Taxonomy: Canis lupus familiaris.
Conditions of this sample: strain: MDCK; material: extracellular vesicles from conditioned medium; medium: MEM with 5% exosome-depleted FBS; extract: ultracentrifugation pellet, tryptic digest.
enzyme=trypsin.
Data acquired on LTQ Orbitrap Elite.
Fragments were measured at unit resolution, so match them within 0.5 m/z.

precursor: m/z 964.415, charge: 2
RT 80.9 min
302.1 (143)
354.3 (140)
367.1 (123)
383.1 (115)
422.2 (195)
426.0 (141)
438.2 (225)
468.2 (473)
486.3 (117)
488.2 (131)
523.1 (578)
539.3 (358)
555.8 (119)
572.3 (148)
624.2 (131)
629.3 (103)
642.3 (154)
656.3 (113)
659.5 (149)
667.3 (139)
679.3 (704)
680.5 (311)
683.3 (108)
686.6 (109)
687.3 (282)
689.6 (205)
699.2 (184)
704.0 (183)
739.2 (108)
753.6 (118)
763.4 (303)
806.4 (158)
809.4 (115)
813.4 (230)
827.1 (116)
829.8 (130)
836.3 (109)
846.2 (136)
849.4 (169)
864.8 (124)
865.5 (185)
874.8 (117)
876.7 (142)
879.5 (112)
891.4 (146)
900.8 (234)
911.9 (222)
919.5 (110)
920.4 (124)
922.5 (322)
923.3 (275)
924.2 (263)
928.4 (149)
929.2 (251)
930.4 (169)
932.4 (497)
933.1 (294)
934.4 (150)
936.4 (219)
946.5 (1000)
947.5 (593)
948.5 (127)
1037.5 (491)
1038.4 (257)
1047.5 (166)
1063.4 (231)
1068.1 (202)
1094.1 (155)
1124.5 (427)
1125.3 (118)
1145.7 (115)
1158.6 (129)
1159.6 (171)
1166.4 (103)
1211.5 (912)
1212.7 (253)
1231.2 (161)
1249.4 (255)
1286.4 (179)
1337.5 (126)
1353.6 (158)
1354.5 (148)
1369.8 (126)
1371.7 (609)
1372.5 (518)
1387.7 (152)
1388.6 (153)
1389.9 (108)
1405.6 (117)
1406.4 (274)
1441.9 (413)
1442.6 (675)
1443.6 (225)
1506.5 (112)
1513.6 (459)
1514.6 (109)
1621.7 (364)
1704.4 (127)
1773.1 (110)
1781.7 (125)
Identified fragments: {"422.2": "y3", "523.1": "y4", "679.3": "y6", "865.5": "y7", "922.5": "y8", "1037.5": "y9", "1124.5": "y10", "1211.5": "y11", "1371.7": "y12", "1442.6": "y13", "1513.6": "y14", "302.1": "b3", "486.3": "b5", "891.4": "b9", "1063.4": "b11", "1405.6": "b14", "1621.7": "b16", "1781.7": "b17", "468.2": "b5-H2O", "539.3": "b6-H2O", "699.2": "b7-H2O", "1387.7": "b14-H2O", "1388.6": "b14-NH3", "1038.4": "y9 13C", "1125.3": "y10 13C", "1372.5": "y12 13C", "1443.6": "y13 13C", "1514.6": "y14 13C"}
Rank 1: EATLAAC[+57.0215]SSN[+0.9840]GWGVTDC[+57.0215]K (95%)
Molecular formula: C78H122N22O31S2
Calculated mass: 1926.8088 Da
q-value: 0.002
Observed mass: 1926.815 Da